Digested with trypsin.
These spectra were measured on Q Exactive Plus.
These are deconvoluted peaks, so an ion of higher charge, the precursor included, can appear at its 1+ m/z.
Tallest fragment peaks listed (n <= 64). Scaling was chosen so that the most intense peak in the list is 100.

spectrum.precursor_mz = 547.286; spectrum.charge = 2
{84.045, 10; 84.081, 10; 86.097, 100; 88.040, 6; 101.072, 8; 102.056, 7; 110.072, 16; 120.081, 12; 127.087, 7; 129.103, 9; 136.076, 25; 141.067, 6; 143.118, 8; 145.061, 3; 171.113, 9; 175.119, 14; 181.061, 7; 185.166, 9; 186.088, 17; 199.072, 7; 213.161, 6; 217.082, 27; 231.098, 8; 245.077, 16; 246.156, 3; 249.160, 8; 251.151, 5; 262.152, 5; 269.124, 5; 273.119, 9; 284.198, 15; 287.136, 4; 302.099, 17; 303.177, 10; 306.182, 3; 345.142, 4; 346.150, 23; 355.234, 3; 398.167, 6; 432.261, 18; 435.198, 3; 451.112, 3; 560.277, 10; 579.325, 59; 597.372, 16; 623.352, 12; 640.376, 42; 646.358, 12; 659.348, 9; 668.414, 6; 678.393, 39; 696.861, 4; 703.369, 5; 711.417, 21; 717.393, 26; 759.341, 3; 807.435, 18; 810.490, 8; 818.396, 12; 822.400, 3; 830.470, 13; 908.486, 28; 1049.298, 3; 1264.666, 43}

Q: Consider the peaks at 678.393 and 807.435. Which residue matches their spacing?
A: Gap of 129.042 observed, consistent with residue mass 129.043 for glutamate (E).

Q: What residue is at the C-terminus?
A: Arginine, i.e. R.

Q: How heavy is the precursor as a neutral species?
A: 1092.557 Da, obtained as 2 × (m/z − 1.00728).

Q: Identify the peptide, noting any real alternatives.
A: ANTEVFGISR (confidence 0.99)

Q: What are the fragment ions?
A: E-H2O immonium = 84.05 | L/I immonium = 86.10 | E immonium = 102.06 | F immonium = 120.08 | y1 = 175.12 | b2 = 186.09 | y2 = 262.15 | b3-H2O = 269.12 | b3 = 287.14 | internal NTE = 345.14 | b4-H2O = 398.17 | y4 = 432.26 | y5 = 579.33 | y6 = 678.39 | y7 = 807.44 | y8 = 908.49